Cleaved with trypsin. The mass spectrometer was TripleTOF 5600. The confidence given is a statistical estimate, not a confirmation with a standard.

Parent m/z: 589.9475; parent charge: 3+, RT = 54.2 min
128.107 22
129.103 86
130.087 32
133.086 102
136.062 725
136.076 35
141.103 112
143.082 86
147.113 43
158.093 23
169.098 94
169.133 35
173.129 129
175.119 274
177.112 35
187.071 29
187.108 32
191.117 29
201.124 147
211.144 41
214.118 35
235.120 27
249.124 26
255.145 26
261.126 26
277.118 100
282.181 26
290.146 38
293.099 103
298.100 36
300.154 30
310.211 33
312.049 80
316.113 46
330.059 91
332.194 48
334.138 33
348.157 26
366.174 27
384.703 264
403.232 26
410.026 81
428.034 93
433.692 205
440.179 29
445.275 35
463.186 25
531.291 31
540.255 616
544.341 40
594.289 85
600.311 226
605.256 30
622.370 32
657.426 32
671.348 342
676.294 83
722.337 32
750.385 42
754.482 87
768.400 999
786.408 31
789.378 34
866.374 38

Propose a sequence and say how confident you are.
AAAFEGELIPAS[Phospho]QIDR
ID confidence: 99%
Runners-up: -

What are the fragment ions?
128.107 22 unassigned
129.103 86 unassigned
130.087 32 unassigned
133.086 102 unassigned
136.062 725 unassigned
136.076 35 unassigned
141.103 112 int(PA-CO)
143.082 86 b2
147.113 43 unassigned
158.093 23 y1-NH3
169.098 94 int(PA)
169.133 35 unassigned
173.129 129 unassigned
175.119 274 y1
177.112 35 unassigned
187.071 29 int(EG)
187.108 32 unassigned
191.117 29 unassigned
201.124 147 unassigned
211.144 41 int(IP)
214.118 35 b3
235.120 27 unassigned
249.124 26 int(FE-CO)
255.145 26 unassigned
261.126 26 unassigned
277.118 100 int(FE)
282.181 26 int(IPA)
290.146 38 y2
293.099 103 unassigned
298.100 36 unassigned
300.154 30 int(GEL)
310.211 33 unassigned
312.049 80 unassigned
316.113 46 int(EGE)
330.059 91 unassigned
332.194 48 unassigned
334.138 33 int(FEG)
348.157 26 int(AFE)
366.174 27 unassigned
384.703 264 y7-H3PO4^2+
403.232 26 y3
410.026 81 unassigned
428.034 93 unassigned
433.692 205 y7^2+
440.179 29 unassigned
445.275 35 unassigned
463.186 25 int(FEGE)
531.291 31 y4
540.255 616 unassigned
544.341 40 unassigned
594.289 85 unassigned
600.311 226 y5-H3PO4
605.256 30 unassigned
622.370 32 unassigned
657.426 32 unassigned
671.348 342 y6-H3PO4
676.294 83 b7
722.337 32 unassigned
750.385 42 unassigned
754.482 87 unassigned
768.400 999 y7-H3PO4
786.408 31 unassigned
789.378 34 b8
866.374 38 y7